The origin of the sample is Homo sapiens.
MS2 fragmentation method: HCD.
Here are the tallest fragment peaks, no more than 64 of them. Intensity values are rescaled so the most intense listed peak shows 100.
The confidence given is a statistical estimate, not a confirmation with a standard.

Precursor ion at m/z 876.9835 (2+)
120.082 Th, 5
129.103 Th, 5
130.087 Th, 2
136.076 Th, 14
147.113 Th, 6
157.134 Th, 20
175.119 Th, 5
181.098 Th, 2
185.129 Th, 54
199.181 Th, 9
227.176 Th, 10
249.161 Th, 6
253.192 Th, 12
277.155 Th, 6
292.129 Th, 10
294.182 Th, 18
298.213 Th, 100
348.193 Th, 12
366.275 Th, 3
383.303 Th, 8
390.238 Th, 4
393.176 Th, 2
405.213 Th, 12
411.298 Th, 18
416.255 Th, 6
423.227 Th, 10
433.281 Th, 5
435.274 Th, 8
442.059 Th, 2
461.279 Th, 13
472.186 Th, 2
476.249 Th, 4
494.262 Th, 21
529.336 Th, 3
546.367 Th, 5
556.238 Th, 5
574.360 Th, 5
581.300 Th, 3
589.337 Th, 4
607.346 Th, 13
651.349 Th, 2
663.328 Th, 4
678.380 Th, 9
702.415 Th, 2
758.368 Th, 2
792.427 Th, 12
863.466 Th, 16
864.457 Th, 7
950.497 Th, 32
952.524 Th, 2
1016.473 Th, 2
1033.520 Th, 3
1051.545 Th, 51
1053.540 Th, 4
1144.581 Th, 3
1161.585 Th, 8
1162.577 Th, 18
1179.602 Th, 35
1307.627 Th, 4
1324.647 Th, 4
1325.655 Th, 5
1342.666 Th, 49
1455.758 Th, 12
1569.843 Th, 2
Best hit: ALLLYQTSANALAEFK 99%
Modified residues: none | Molecular formula: C81H129N19O24 | Monoisotopic mass: 1751.9458 Da | Matched intensity: 84% | Protein: Protein FAM43A (FAM43A, Q8N2R8) | Location: 185-200 | Protein's organism: Homo sapiens | Measured neutral mass: 1751.952 Da | Order taken from the database: A1-L2
Ion assignments: 120.082 [imm F] | 129.103 [y1-H2O] | 130.087 [y1-NH3] | 136.076 [imm Y] | 147.113 [y1] | 157.134 [a2] | 185.129 [b2] | 199.181 [int(LL-CO)] | 227.176 [int(LL)] | 277.155 [y2-NH3] | 292.129 [int(YQ)] | 294.182 [y2] | 298.213 [b3] | 383.303 [a4] | 390.238 [int(LLY)] | 393.176 [int(YQT)] | 405.213 [y3-H2O] | 411.298 [b4] | 423.227 [y3] | 476.249 [y4-H2O] | 494.262 [y4] | 546.367 [a5] | 574.360 [b5] | 581.300 [y11-H2O^2] | 589.337 [y5-H2O] | 607.346 [y5] | 663.328 [y12-NH3^2] | 678.380 [y6] | 702.415 [b6] | 792.427 [y7] | 863.466 [y8] | 950.497 [y9] | 1051.545 [y10] | 1161.585 [y11-H2O] | 1162.577 [y11-NH3] | 1179.602 [y11] | 1324.647 [y12-H2O] | 1325.655 [y12-H2O iso1] | 1342.666 [y12] | 1455.758 [y13]